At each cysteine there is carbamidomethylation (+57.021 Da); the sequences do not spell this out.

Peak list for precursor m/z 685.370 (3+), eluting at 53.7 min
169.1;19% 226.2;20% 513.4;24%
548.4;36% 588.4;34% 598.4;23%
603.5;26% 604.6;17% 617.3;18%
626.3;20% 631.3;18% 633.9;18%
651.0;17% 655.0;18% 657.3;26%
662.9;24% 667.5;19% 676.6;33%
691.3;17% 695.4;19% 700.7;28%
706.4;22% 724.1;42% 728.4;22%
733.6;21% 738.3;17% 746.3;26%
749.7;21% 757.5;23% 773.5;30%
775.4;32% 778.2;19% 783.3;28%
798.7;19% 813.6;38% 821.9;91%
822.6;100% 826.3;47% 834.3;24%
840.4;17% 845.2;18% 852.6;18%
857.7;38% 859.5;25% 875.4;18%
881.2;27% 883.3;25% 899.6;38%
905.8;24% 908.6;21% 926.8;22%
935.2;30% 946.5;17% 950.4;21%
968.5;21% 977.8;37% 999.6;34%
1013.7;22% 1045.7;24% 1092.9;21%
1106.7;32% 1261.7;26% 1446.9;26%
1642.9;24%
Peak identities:
b2-H2O+	169.1
b3-H2O+	226.2
y14+++	548.4
b12++	598.4
y5+	617.3
y10++	631.3
b13++	655.0
y11++	695.4
y12++	724.1
y6-H2O+	728.4
y6+	746.3
y13++	773.5
b15++	783.3
y14++	821.9
y15++	857.7
y7+	859.5
y18++	977.8
y8+	1045.7
y10+	1261.7
y12+	1446.9
y14+	1642.9
Top candidate: VSGPAPVGQSEWLEQKLTK (secure)
Modified residues: none | Chemical formula: C92H148N24O29 | Theoretical neutral mass: 2053.0844 Da | Matched intensity: 35% | Backbone bonds with an ion: 12 of 18 | Species: Pogona vitticeps

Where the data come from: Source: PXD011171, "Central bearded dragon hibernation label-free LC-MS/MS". The specimen is from Pogona vitticeps. Proteins were digested with trypsin. The instrument used was Orbitrap Fusion Lumos. MS2 resolution: low (0.5 m/z tolerance).